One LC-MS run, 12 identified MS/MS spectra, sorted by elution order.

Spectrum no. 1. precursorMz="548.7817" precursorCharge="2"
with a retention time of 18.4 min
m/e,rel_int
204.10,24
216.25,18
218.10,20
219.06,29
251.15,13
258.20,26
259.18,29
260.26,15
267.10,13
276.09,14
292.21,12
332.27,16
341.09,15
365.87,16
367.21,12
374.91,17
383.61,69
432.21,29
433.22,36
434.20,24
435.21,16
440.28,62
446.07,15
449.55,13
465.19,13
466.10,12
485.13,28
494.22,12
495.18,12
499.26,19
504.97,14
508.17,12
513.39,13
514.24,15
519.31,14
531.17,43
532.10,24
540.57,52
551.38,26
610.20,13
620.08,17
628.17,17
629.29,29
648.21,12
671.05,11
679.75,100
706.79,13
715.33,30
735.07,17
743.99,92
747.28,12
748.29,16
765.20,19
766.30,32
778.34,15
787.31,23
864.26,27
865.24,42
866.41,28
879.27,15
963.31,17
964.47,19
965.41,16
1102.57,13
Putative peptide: AFLHETGHGK [0.99]
Formula: C49H73N15O14; Calculated mass: 1095.5461 Da
Peak assignments: 204.10 (y(2)); 219.06 (b(2)); 332.27 (b(3)); 341.09 (y(3)); 383.61 (y(7)^2+); 499.26 (y(5)); 513.39 (y(9)^2+); 540.57 (precursor-NH3^2+); 628.17 (y(6)); 747.28 (y(7)-H2O); 748.29 (y(7)-NH3); 765.20 (y(7))

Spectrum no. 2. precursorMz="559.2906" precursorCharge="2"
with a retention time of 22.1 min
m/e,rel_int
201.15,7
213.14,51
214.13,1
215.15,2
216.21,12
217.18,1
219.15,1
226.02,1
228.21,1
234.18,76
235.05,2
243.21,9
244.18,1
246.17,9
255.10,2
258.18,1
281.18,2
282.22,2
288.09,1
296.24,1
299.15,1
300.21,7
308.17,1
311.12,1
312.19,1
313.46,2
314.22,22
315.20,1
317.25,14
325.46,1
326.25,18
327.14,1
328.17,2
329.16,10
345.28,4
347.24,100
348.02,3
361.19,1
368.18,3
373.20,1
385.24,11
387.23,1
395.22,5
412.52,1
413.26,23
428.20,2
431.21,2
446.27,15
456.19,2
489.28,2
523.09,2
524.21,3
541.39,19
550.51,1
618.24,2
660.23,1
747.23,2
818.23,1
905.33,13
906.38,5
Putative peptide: LVSAEEGADVK [0.90]
Formula: C47H80N12O19; Calculated mass: 1116.5663 Da
Peak assignments: 213.14 (b(2)); 246.17 (y(2)); 282.22 (b(3)-H2O); 300.21 (b(3)); 747.23 (y(7)); 905.33 (y(9)); 906.38 (y(9) isotope)

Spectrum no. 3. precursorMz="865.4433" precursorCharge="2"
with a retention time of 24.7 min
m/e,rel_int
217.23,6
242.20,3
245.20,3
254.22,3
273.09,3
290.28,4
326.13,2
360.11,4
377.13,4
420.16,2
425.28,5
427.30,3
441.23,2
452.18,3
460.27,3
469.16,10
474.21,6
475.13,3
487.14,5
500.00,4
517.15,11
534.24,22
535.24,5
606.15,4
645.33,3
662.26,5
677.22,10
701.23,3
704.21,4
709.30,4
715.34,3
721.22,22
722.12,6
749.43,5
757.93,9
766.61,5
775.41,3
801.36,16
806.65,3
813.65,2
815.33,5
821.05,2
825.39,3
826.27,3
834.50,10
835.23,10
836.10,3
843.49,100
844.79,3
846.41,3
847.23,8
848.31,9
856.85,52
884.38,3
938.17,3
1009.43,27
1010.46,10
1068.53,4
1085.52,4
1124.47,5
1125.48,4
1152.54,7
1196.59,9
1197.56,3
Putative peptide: TPNRHDYALKPFDR [0.99]
Formula: C77H116N24O22; Calculated mass: 1728.8696 Da
Peak assignments: 273.09 (y(2)-NH3); 420.16 (y(3)-NH3); 441.23 (a(4)); 452.18 (b(4)-NH3); 469.16 (b(4)); 517.15 (y(4)-NH3); 534.24 (y(4)); 535.24 (y(4) isotope); 606.15 (b(5)); 645.33 (y(5)-NH3); 662.26 (y(5)); 704.21 (b(6)-NH3); 709.30 (y(11)^2+); 721.22 (b(6)); 722.12 (b(6) isotope); 775.41 (y(6)); 846.41 (y(7)); 856.85 (precursor-H2O^2+); 884.38 (b(7)); 1009.43 (y(8)); 1010.46 (y(8) isotope); 1068.53 (b(9)); 1124.47 (y(9)); 1125.48 (y(9) isotope); 1196.59 (b(10)); 1197.56 (b(10) isotope)

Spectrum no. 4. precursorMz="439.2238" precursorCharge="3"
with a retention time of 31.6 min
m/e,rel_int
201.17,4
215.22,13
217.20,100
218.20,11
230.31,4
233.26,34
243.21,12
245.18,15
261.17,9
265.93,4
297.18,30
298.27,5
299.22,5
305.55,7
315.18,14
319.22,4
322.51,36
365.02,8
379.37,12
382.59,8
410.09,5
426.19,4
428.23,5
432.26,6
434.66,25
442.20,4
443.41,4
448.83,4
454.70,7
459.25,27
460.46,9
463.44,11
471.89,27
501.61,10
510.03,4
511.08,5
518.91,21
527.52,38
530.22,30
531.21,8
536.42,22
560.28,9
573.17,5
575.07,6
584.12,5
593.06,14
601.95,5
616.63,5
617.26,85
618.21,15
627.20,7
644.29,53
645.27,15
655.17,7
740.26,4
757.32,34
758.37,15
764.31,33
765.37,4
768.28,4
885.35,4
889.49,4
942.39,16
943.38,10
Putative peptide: MLEGQLNAHFR [0.99]
Formula: C57H90N18O16S; Calculated mass: 1314.6503 Da
Peak assignments: 217.20 (a(2)); 245.18 (b(2)); 315.18 (y(8)^3+); 322.51 (y(5)^2+); 379.37 (y(6)^2+); 442.20 (y(3)-NH3); 443.41 (y(7)^2+); 459.25 (y(3)); 471.89 (y(8)^2+); 530.22 (y(4)); 531.21 (y(4) isotope); 536.42 (y(9)^2+); 593.06 (y(10)^2+); 644.29 (y(5)); 645.27 (y(5) isotope); 757.32 (y(6)); 758.37 (y(6) isotope); 885.35 (y(7)); 942.39 (y(8)); 943.38 (y(8) isotope)

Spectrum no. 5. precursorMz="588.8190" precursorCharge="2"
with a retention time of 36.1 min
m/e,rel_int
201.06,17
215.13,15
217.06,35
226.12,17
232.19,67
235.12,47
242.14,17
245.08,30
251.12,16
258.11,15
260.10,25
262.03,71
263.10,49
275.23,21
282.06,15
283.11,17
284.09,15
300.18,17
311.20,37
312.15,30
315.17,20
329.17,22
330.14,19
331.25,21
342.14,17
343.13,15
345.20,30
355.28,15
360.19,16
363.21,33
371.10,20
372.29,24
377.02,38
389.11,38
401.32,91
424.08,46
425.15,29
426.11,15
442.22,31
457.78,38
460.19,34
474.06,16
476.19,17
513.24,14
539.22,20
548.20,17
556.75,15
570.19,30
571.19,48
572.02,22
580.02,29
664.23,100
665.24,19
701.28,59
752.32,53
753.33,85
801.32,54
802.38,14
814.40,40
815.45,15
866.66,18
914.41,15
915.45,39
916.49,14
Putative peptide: M(ox)NTLIQEAIK [0.99]
Formula: C50H89N13O17S; Calculated mass: 1175.6220 Da
Peak assignments: 242.14 (y(2)-H2O); 260.10 (y(2)); 262.03 (b(2)); 331.25 (y(3)); 460.19 (y(4)); 476.19 (b(4)); 571.19 (b(5)-H2O or y(5)-NH3); 580.02 (precursor-H2O^2+); 701.28 (y(6)); 814.40 (y(7)); 815.45 (y(7) isotope); 915.45 (y(8)); 916.49 (y(8) isotope)

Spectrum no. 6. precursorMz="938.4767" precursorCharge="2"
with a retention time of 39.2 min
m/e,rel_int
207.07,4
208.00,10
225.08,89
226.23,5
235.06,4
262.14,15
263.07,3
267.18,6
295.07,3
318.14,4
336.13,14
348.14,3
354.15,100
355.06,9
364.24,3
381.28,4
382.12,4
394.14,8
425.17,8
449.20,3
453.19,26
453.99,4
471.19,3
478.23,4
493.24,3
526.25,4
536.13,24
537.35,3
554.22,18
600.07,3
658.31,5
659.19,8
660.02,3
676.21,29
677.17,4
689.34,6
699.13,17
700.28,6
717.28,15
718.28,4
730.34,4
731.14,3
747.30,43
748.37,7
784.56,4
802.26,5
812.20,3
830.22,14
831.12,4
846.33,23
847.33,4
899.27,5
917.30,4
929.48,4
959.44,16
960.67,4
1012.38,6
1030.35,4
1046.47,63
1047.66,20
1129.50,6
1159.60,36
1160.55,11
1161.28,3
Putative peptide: SHEVTYISLVAPTSESR [0.99]
Formula: C81H130N22O29; Calculated mass: 1874.9374 Da
Peak assignments: 207.07 (b(2)-H2O); 208.00 (b(2)-NH3); 225.08 (b(2)); 262.14 (y(2)); 336.13 (b(3)-H2O); 354.15 (b(3)); 355.06 (b(3) isotope); 425.17 (a(4)); 453.19 (b(4)); 478.23 (y(4)); 526.25 (a(5)); 536.13 (b(5)-H2O); 554.22 (b(5)); 658.31 (y(6)-H2O); 659.19 (y(6)-NH3); 660.02 (y(6)-NH3 isotope); 676.21 (y(6)); 677.17 (y(6) isotope); 689.34 (a(6)); 699.13 (b(6)-H2O); 700.28 (b(6)-H2O isotope); 717.28 (b(6)); 718.28 (b(6) isotope); 730.34 (y(7)-NH3); 747.30 (y(7)); 748.37 (y(7) isotope); 830.22 (b(7)); 831.12 (b(7) isotope); 846.33 (y(8)); 847.33 (y(8) isotope); 917.30 (b(8)); 929.48 (precursor-H2O^2+); 959.44 (y(9)); 1012.38 (b(9)-H2O); 1030.35 (b(9)); 1046.47 (y(10)); 1047.66 (y(10) isotope); 1129.50 (b(10)); 1159.60 (y(11)); 1160.55 (y(11) isotope)

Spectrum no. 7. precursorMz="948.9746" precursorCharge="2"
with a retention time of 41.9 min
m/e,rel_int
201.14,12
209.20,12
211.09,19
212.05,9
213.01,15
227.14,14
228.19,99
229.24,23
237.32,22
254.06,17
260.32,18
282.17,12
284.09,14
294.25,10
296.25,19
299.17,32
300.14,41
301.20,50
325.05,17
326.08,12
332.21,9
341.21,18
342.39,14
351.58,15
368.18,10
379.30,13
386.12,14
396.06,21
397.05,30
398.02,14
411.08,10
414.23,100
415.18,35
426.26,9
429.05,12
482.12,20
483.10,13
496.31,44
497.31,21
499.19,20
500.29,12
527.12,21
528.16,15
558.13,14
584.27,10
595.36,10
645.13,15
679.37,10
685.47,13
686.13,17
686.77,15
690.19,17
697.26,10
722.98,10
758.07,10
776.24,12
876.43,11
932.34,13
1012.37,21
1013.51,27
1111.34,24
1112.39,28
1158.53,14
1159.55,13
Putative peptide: LNADLPDSEESMVHVLK [0.99]
Formula: C81H133N21O29S; Calculated mass: 1895.9299 Da
Peak assignments: 211.09 (b(2)-NH3); 228.19 (b(2)); 260.32 (y(2)); 282.17 (b(3)-NH3); 299.17 (b(3)); 386.12 (a(4)); 414.23 (b(4)); 415.18 (b(4) isotope); 496.31 (y(4)); 595.36 (y(5)); 1158.53 (y(10))

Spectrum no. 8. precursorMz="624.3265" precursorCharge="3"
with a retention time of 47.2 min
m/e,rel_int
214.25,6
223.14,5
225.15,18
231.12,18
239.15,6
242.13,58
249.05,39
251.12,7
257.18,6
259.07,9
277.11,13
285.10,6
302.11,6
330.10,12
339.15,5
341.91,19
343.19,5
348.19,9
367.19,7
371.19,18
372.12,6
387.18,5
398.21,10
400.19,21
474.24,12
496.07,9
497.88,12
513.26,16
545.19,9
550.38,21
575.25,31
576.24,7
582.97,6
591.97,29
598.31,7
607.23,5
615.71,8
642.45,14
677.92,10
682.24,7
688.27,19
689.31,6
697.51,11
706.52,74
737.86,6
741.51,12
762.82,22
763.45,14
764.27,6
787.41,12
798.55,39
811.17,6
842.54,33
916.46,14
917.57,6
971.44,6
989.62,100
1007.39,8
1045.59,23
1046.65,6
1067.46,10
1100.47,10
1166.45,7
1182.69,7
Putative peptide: HFLFHIAQLYDDPVR [0.90]
Formula: C89H127N23O22; Calculated mass: 1869.9526 Da
Peak assignments: 285.10 (b(2)); 341.91 (b(5)^2+); 371.19 (y(3)); 372.12 (y(3) isotope); 398.21 (b(3)); 497.88 (b(8)^2+); 545.19 (b(4)); 682.24 (b(5))

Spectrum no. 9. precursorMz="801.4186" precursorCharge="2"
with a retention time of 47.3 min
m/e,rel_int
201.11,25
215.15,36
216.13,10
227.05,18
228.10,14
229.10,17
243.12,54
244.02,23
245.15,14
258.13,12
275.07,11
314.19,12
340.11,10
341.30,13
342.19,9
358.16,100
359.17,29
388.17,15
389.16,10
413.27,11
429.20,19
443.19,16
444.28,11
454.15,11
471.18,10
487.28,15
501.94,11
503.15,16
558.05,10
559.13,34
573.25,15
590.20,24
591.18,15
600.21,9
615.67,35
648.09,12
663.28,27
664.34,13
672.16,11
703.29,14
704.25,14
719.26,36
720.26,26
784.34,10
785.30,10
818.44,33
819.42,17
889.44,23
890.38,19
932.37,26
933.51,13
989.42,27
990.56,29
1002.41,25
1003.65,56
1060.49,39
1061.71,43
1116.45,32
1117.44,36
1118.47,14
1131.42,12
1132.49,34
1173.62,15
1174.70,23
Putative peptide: IEDIEALDISDLQK [0.99]
Formula: C69H116N16O27; Calculated mass: 1600.8196 Da
Peak assignments: 215.15 (a(2)); 243.12 (b(2)); 258.13 (y(2)-NH3); 275.07 (y(2)); 340.11 (b(3)-H2O); 358.16 (b(3)); 359.17 (b(3) isotope); 388.17 (y(3)); 443.19 (a(4)); 471.18 (b(4)); 501.94 (y(9)^2+); 503.15 (y(4)); 573.25 (y(5)-NH3); 590.20 (y(5)); 600.21 (b(5)); 703.29 (y(6)); 784.34 (b(7)); 818.44 (y(7)); 819.42 (y(7) isotope); 1002.41 (y(9))

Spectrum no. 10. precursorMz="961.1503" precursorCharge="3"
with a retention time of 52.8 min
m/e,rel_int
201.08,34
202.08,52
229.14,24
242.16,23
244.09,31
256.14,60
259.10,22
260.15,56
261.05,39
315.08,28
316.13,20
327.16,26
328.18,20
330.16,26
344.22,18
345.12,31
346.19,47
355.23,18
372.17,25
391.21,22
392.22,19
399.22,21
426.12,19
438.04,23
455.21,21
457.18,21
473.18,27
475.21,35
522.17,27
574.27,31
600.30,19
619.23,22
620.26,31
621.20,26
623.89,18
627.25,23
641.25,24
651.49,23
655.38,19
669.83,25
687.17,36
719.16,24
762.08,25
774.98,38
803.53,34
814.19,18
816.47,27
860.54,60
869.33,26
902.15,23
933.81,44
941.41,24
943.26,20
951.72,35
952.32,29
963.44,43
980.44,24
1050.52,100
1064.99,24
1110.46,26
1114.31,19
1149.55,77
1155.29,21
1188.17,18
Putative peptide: WGTVEEEALFGIDVHHQTLGIIGM(ox)GR [0.90]
Formula: C128H197N35O39S; Calculated mass: 2880.4229 Da
Peak assignments: 244.09 (b(2)); 327.16 (b(3)-H2O); 345.12 (b(3)); 426.12 (b(4)-H2O); 574.27 (y(16)^3+); 719.16 (y(7)); 860.54 (y(16)^2+); 902.15 (b(16)-H2O^2+ or b(8)); 933.81 (y(17)^2+ or y(9)); 1110.46 (b(20)^2+); 1155.29 (y(21)^2+)

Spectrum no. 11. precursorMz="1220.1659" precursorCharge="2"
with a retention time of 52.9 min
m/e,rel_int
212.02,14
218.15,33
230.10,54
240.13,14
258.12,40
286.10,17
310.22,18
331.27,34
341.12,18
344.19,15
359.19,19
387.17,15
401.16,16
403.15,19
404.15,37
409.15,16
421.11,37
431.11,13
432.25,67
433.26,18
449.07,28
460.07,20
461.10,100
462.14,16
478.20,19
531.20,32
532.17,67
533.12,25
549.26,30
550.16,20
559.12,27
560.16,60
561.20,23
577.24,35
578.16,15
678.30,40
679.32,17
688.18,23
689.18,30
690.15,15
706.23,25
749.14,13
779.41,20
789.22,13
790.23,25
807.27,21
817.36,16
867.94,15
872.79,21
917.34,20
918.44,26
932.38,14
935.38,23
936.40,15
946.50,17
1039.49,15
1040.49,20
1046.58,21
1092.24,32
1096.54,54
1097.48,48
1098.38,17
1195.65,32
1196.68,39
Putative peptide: QEYGVETKPVIVGPYTFVTLAK [0.99]
Formula: C115H179N25O33; Calculated mass: 2438.3097 Da
Peak assignments: 218.15 (y(2)); 230.10 (a(2)); 240.13 (b(2)-H2O); 258.12 (b(2)); 331.27 (y(3)); 403.15 (b(3)-H2O); 404.15 (b(3)-NH3); 421.11 (b(3)); 432.25 (y(4)); 433.26 (y(4) isotope); 460.07 (b(4)-H2O); 461.10 (b(4)-NH3); 462.14 (b(4)-NH3 isotope); 478.20 (b(4)); 531.20 (y(5)); 549.26 (a(5)); 560.16 (b(5)-NH3); 561.20 (b(5)-NH3 isotope); 577.24 (b(5)); 578.16 (b(5) isotope); 678.30 (y(6)); 679.32 (y(6) isotope); 688.18 (b(6)-H2O); 689.18 (b(6)-NH3); 690.15 (b(6)-NH3 isotope); 706.23 (b(6)); 779.41 (y(7)); 789.22 (b(7)-H2O); 790.23 (b(7)-NH3); 807.27 (b(7)); 917.34 (b(8)-H2O); 918.44 (b(8)-NH3); 935.38 (b(8)); 936.40 (b(8) isotope); 1039.49 (y(9)); 1096.54 (y(10)); 1097.48 (y(10) isotope); 1195.65 (y(11))

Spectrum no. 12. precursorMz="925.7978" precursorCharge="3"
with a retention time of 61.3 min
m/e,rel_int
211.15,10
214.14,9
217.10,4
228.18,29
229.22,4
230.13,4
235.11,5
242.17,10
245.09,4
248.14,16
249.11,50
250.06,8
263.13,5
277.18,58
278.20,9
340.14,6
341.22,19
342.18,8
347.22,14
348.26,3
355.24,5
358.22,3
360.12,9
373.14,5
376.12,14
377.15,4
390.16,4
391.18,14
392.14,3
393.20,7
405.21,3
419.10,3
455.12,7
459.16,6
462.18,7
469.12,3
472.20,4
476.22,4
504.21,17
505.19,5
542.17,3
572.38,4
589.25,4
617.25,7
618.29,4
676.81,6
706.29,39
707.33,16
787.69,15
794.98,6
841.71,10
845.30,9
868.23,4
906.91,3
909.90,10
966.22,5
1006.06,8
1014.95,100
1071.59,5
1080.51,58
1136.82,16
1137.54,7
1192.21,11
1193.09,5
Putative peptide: LYVQIMPLEDANTYRFDPFDVTK [0.99]
Formula: C128H191N29O38S; Calculated mass: 2774.3626 Da
Peak assignments: 248.14 (y(2)); 249.11 (a(2)); 277.18 (b(2)); 347.22 (y(3)); 358.22 (b(3)-H2O); 376.12 (b(3)); 377.15 (b(3) isotope); 462.18 (y(4)); 504.21 (b(4)); 505.19 (b(4) isotope); 617.25 (b(5)); 618.29 (b(5) isotope); 706.29 (y(6)); 707.33 (y(6) isotope); 787.69 (y(13)^2+); 845.30 (b(7) or y(14)^2+); 909.90 (y(15)^2+); 1014.95 (y(17)^2+); 1136.82 (y(19)^2+)

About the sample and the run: Origin (species): Bacillus subtilis subsp. subtilis NCIB 3610 = ATCC 6051 = DSM 10. Sample conditions: strain: NCIB 3610; material: pellicle biofilm cells; time: 28 h. Proteolytic enzyme: trypsin. The fragments were produced by HCD. Fragment masses are of low resolution, good to about 0.5 m/z.